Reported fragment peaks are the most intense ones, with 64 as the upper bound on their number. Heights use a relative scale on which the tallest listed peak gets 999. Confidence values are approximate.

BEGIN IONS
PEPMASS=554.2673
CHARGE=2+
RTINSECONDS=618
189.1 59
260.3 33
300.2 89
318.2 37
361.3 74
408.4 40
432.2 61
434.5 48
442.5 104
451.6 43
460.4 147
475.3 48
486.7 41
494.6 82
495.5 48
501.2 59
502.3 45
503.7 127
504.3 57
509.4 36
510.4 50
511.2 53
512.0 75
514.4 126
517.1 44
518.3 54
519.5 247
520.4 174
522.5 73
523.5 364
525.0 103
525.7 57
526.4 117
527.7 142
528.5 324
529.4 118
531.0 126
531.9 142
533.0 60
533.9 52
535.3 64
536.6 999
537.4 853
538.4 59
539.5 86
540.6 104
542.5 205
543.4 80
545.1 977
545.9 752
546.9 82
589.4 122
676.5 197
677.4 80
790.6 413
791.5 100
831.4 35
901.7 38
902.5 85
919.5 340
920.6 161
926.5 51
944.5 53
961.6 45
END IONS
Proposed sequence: TSENSNNTIK, probability 0.99
Modifications: none; Formula: C43H74N14O20; Matched intensity: 33%; Bonds covered: 8 of 9; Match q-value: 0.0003; Order not fixed by the main ion series: T1-S2
Peaks accounted for: b2 = 189.1 | y2 = 260.3 | b3-H2O = 300.2 | b3 = 318.2 | y3 = 361.3 | b4 = 432.2 | y8++ = 460.4 | y4 = 475.3 | b5-H2O = 501.2 | parent-H2O++ = 545.1 | y5 = 589.4 | y6 = 676.5 | y6 isotope = 677.4 | y7 = 790.6 | y7 isotope = 791.5 | b8-NH3 = 831.4 | y8-NH3 = 902.5 | y8 = 919.5 | y8 isotope = 920.6 | b9-NH3 = 944.5 | b9 = 961.6

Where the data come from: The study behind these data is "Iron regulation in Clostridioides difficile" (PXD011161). The sample under study is from Clostridioides difficile 050-P50-2011. Cells lysed by sonication in urea/thiourea/CHAPS buffer, acetone precipitation, SDS-PAGE with lanes cut into 10 slices, in-gel trypsin digestion; nanoLC (self-packed C18, 80 min acetic acid/acetonitrile gradient) on an Orbitrap Elite. Sample details: material: cells (cytoplasmic proteome); genotype: wild type; treatment: high iron; dose: 15 µM iron; time: exponential growth phase; medium: Clostridium difficile minimal medium (CDMM). Digestion of the proteins employed trypsin. Recorded with CID fragmentation (instrument: LTQ Orbitrap Elite). Fragment masses are of low resolution, good to about 0.5 m/z.